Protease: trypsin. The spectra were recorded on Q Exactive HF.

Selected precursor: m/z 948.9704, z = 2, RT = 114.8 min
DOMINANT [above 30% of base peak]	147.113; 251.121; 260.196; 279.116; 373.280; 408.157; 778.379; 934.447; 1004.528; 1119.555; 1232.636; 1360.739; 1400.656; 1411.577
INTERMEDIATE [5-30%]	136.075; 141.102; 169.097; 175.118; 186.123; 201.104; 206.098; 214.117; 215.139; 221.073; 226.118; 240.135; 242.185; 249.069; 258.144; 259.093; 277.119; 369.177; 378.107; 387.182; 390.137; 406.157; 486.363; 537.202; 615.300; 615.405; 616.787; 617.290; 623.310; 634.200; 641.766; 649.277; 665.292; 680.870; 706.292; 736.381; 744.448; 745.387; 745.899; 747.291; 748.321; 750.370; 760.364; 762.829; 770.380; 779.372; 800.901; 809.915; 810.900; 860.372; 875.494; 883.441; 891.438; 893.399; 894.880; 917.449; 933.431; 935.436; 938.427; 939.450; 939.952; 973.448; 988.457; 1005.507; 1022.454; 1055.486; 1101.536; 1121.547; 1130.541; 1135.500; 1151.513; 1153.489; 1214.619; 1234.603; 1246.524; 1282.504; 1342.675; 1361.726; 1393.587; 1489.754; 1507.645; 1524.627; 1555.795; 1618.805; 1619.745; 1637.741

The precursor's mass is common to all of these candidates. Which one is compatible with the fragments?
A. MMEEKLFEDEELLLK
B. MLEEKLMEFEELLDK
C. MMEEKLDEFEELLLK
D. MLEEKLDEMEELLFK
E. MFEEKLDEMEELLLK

E
Matching b and y ions: 14 for A, 2 for B, 14 for C, 3 for D and 30 for E.

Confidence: almost certain, 99%
Labelled peaks: y1 147.113 | internal-EK-H2O 240.135 | y2-H2O 242.185 | a2 251.121 | internal-EK 258.144 | internal-EE 259.093 | y2 260.196 | internal-FE 277.119 | b2 279.116 | y3 373.280 | internal-FEE 406.157 | b3 408.157 | y4 486.363 | b4 537.202 | y5 615.405 | b10^2 641.766 | b5 665.292 | y11^2 680.870 | b11^2 706.292 | y12-H2O^2 736.381 | y6 744.448 | y12^2 745.387 | b6-H2O 760.364 | b12^2 762.829 | b6 778.379 | y13-H2O^2 800.901 | y13^2 809.915 | y7 875.494 | y14^2 883.441 | b7 893.399 | p-H2O^2 939.952 | y8 1004.528 | b8 1022.454 | y9-H2O 1101.536 | y9 1119.555 | b9 1153.489 | y10-H2O 1214.619 | y10 1232.636 | y11 1360.739 | b11 1411.577 | y12 1489.754 | b12-NH3 1507.645 | y13 1618.805 | b13-H2O 1619.745 | b13 1637.741
Likely interfering peptide: DKIDAGM[Oxidation]IGVNVNVPAPMAYFSFAGNK (3+, m/z 948.14): y6 623.310 | y7 770.380 | b11 1130.541 | y13 1400.656